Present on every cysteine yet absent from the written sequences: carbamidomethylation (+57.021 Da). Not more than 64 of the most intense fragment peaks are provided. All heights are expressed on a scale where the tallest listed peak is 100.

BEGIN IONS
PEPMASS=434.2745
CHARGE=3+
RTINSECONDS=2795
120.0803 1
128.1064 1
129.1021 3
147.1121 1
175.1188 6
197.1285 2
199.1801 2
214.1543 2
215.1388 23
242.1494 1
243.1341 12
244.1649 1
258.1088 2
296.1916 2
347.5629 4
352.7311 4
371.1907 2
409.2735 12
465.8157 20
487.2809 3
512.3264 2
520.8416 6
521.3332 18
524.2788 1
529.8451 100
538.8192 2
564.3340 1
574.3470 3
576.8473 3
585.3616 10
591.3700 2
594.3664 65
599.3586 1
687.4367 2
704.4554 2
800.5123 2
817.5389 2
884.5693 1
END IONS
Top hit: LEQILLFIRR
Conf.: 99%
Modifications: none; Elemental formula: C61H105N17O14; Calculated mass: 1299.8027 Da; Matched intensity: 89%; Observed mass: 1299.802 Da; Order not shown by the fragments: F7-R9
Ions assigned: y1 at 175.1188, y4 at 591.3700, y4(2+) at 296.1916, y5 at 704.4554, y5(2+) at 352.7311, y6 at 817.5389, y6(2+) at 409.2735, y7(2+) at 465.8157, y8(2+) at 529.8451, y9(2+) at 594.3664, b2 at 243.1341, b3 at 371.1907, y4-NH3 at 574.3470, y6-NH3 at 800.5123, y8-NH3(2+) at 521.3332, y9-H2O(2+) at 585.3616, a2 at 215.1388, int QI-CO at 214.1543, int QI at 242.1494, int EQ at 258.1088, F immonium at 120.0803

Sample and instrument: Experimental condition: run type: standard. Fragmentation by HCD. Material: synthetic peptides.